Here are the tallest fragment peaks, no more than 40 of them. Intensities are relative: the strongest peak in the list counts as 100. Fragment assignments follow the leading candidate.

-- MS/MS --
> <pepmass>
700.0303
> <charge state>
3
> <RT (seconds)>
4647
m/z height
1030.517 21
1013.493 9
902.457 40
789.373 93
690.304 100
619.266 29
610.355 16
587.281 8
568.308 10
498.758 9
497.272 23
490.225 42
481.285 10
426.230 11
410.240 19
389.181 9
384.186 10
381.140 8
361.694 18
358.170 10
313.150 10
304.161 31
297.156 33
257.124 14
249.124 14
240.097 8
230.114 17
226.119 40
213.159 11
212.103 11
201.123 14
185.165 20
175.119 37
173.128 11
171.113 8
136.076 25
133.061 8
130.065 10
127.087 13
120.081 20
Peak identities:
- y1, 175.119
- y2, 304.161
- y4, 490.225
- y5, 619.266
- y6, 690.304
- y7, 789.373
- y8, 902.457
- y9, 1030.517
- b2, 201.123
- b4, 426.230
- b5, 497.272
- b6, 610.355
- y9-NH3, 1013.493
- a2, 173.128
- int(VA), 171.113
- int(LV-CO), 185.165
- int(TQ-H2O), 212.103
- int(LV), 213.159
- int(PQ), 226.119
- int(TQ), 230.114
- int(QQ), 257.124
- int(PQA), 297.156
- int(SPQ), 313.150
- int(TQQ), 358.170
- int(SPQA), 384.186
- int(PQAI), 410.240
- int(PQAIAS), 568.308
Putative peptide: LSPQAIASATQQLVAEGEER, probability 0.99
Modifications: none
Formula: C88H148N26O33
Mass error: -0.5 ppm
Matched intensity: 81%
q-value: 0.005
Protein's organism: Salpingoeca rosetta
Observed mass: 2097.069 Da
Stretches of unproven order: L1-S2, P3-Q4, A7-Q11, G17-E18

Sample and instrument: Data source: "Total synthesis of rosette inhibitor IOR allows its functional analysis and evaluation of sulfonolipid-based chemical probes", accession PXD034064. Digestion enzyme: trypsin.